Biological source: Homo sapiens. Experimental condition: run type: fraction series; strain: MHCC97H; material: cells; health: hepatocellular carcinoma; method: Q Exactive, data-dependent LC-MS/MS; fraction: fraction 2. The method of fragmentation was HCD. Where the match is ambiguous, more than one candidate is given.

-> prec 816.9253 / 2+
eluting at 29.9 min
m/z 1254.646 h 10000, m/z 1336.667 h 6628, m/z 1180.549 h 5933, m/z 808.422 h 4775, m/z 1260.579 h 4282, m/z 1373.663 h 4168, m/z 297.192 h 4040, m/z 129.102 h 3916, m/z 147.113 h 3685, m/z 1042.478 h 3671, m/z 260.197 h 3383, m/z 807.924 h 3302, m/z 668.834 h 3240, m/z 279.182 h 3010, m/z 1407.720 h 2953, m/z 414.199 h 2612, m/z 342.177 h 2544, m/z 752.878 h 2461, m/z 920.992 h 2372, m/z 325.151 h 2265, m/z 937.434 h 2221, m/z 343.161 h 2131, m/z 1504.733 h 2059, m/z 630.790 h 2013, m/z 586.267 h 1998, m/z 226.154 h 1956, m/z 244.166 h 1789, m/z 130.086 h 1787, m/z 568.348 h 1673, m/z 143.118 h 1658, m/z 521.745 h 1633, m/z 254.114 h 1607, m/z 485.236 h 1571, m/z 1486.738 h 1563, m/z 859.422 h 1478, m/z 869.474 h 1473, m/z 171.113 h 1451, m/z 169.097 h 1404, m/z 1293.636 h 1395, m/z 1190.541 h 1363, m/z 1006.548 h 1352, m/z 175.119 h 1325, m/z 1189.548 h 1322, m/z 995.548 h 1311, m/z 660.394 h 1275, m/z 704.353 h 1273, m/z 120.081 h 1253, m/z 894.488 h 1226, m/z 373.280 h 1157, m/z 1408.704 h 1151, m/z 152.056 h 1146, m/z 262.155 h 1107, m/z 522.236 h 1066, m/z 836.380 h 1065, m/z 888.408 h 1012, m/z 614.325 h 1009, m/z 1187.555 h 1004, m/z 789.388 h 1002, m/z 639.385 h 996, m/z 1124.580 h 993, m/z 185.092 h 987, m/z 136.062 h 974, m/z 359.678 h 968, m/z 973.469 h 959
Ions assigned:
mz,ion
147.113,y1
260.197,y2
373.280,y3
660.394,y6
894.488,y8
995.548,y9
1124.580,y10
1336.667,y12
668.834,y12^2+
704.353,y13^2+
1504.733,y14
752.878,y14^2+
226.154,b2
297.192,b3
973.469,b9
1189.548,b11
1260.579,b12
630.790,b12^2+
1373.663,b13
1486.738,b14
129.102,y1-H2O
130.086,y1-NH3
279.182,b3-H2O
1042.478,b10-H2O
521.745,b10-H2O^2+
522.236,b10-NH3^2+
586.267,b11-H2O^2+
807.924,precursor-H2O^2+
808.422,precursor-NH3^2+
169.097,int. PA
120.081,imm. F
Potential peptides:
1) KPAPDETSFSEALLK, near certain, 99%
Modifications: none; Share of listed intensity explained: 55%; Source protein: Interleukin enhancer-binding factor 2 (ILF2, Q12905); Location: 45-59; Measured neutral mass: 1631.836 Da